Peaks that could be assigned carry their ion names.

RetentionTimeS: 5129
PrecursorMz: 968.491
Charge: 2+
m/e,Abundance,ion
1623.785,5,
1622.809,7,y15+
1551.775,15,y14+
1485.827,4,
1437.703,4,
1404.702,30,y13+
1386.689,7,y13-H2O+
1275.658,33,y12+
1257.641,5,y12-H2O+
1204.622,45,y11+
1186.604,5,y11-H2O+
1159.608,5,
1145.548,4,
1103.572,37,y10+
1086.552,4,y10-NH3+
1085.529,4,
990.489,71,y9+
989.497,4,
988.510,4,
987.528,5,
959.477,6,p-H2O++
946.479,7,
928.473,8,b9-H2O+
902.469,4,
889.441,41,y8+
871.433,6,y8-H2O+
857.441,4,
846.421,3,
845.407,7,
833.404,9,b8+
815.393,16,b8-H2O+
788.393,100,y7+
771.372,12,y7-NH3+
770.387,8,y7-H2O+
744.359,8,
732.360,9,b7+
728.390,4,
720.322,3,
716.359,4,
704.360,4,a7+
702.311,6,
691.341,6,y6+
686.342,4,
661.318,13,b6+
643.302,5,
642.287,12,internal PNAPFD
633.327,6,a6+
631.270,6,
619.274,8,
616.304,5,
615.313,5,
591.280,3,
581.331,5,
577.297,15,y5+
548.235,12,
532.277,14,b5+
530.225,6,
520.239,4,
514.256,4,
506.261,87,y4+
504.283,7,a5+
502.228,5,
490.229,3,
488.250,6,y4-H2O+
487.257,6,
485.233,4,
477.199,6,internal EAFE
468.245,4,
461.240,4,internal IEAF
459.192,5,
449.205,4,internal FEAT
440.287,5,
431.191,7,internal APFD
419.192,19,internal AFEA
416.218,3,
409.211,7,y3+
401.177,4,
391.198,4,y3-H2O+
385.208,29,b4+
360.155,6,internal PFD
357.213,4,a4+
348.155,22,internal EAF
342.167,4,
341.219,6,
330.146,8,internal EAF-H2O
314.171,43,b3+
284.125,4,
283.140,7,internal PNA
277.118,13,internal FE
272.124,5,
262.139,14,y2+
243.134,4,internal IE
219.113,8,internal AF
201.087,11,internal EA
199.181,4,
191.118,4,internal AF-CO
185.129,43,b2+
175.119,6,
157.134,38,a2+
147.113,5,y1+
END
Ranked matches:
1) AIEAFEATLTTPNAPFDK, 0.99
Mods: none
Chemical formula: C88H134N20O29
Matched intensity: 81%
Bond coverage: 16 of 17
Order taken from the database: A1-I2

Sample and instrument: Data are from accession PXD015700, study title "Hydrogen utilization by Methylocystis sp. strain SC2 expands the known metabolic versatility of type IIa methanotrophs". Organism: Methylocystis hydrogenophila. Sample details: strain: SC2; material: cells. Enzymatic digestion was performed using trypsin. Recorded on Q Exactive.